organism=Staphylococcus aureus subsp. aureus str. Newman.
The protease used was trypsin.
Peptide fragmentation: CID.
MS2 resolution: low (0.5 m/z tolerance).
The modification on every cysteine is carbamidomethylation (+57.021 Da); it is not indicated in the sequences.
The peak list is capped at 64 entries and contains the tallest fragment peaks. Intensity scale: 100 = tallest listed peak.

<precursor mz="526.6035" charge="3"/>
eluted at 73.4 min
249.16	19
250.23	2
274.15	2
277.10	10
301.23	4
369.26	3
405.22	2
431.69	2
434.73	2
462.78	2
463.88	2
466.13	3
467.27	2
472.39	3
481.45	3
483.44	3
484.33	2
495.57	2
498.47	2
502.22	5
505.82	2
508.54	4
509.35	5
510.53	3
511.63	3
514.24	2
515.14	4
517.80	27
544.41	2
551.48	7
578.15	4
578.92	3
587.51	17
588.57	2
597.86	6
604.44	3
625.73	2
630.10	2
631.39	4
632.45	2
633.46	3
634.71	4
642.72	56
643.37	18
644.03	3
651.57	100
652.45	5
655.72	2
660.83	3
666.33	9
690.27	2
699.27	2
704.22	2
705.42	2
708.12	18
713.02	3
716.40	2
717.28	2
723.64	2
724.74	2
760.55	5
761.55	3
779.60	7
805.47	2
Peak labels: 760.55 y6, 587.51 y10²⁺, 651.57 y11²⁺ +Q, 708.12 y12²⁺ +L, 277.10 b2 +YL, 517.80 b9²⁺, 249.16 a2, 642.72 y11-H2O²⁺ or y11-NH3²⁺, 761.55 y6+i
Peptide matches:
1. YLQENGIESHFIK | 0.99
Modifications: none
Molecular formula: C72H108N18O22
Theoretical neutral mass: 1576.7886 Da
Mass error: +0.1 ppm
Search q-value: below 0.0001
Source protein: Phosphoribosylaminoimidazole-succinocarboxamide synthase (purC, A6QFS5)
Order not shown by the fragments: E4-I7, E8-S9, H10-K13